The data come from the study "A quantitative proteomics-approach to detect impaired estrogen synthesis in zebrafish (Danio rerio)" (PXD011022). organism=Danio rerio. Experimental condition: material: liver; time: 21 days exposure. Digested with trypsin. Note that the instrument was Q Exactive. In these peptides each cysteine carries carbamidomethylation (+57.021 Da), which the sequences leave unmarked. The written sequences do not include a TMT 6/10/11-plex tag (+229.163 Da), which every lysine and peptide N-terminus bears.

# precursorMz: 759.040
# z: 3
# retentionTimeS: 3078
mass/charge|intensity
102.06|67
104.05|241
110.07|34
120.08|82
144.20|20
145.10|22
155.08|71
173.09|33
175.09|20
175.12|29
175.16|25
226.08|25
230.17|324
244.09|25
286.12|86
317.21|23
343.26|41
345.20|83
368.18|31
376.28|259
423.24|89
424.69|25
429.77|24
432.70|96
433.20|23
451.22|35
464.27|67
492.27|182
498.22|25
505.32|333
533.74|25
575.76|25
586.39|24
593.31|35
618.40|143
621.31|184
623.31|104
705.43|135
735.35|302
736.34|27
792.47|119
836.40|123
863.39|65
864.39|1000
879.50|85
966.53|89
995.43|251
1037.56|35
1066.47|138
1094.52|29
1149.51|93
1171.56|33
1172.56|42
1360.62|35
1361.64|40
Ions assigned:
376.28	y1 +K
505.32	y2 +E
618.40	y3 +L
705.43	y4 +S
792.47	y5 +S
879.50	y6 +S
966.53	y7 +S
1037.56	y8 +A
345.20	b1 +D
492.27	b2 +F
621.31	b3 +E
735.35	b4 +N
864.39	b5 +E
995.43	b6 +M
1066.47	b7 +A
1149.51	b8-H2O
464.27	a2
593.31	a3
836.40	a5
145.10	internal AT-CO
155.08	internal AT-H2O
173.09	internal AT
226.08	internal EN-H2O
244.09	internal EN
102.06	Imm-E
104.05	Imm-M
120.08	Imm-F
230.17	intact tag
Potential peptides:
- DFENEMATAASSSSLEK (prob. 99%)
Modifications: only the fixed ones
Elemental formula: C90[13C]8H157N21[15N]2O36S
Calculated mass: 2274.1091 Da
Observed mass: 2274.098 Da
Order not fixed by the main ion series: T8-A9